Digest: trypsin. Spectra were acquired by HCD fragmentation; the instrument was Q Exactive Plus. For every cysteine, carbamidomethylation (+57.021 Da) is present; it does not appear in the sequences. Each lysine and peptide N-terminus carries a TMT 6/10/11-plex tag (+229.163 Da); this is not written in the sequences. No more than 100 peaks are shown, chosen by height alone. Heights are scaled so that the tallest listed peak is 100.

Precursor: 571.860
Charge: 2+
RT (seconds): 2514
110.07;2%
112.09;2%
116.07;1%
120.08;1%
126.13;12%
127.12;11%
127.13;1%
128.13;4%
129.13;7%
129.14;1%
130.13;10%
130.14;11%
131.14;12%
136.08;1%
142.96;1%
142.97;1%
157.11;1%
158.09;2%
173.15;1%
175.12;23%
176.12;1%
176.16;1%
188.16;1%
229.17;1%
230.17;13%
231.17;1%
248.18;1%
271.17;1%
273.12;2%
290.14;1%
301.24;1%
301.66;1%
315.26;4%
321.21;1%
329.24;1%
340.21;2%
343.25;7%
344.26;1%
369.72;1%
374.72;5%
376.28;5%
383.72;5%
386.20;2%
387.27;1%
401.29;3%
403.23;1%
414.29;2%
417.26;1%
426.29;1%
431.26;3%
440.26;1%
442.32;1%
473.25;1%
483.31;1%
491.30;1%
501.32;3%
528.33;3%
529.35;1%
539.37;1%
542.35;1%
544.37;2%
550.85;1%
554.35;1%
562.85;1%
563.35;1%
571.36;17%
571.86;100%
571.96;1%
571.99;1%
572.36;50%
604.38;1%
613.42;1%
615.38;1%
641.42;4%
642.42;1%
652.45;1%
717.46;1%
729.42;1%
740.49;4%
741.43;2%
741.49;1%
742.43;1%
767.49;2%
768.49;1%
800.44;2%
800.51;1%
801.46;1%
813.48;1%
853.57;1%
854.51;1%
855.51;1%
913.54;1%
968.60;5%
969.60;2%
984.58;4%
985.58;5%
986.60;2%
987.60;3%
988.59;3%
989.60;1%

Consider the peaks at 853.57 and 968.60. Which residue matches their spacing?
The residue matching the gap of 115.03 is aspartate (D), residue mass 115.03.

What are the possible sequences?
1. LANLVLDR (99%)

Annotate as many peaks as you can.
112.09 → imm R-NH3
126.13 → reporter
127.12 → reporter
127.13 → reporter
128.13 → reporter
129.13 → reporter
129.14 → reporter
130.13 → reporter
130.14 → reporter
131.14 → reporter
157.11 → y1-H2O
158.09 → y1-NH3
175.12 → y1
176.12 → y1 isotope
230.17 → whole tag
231.17 → whole tag isotope
273.12 → y2-NH3
290.14 → y2
315.26 → a1
343.25 → b1
344.26 → b1 isotope
386.20 → y3-NH3
403.23 → y3
414.29 → b2
528.33 → b3
562.85 → p-H2O 2+
563.35 → p-NH3 2+
571.86 → p 2+
572.36 → p 2+ isotope
613.42 → a4
615.38 → y5
641.42 → b4
642.42 → b4 isotope
729.42 → y6
740.49 → b5
741.49 → b5 isotope
853.57 → b6
968.60 → b7
969.60 → b7 isotope

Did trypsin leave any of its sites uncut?
Count: 0.

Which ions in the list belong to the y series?
y1, y2, y3, y5 and y6.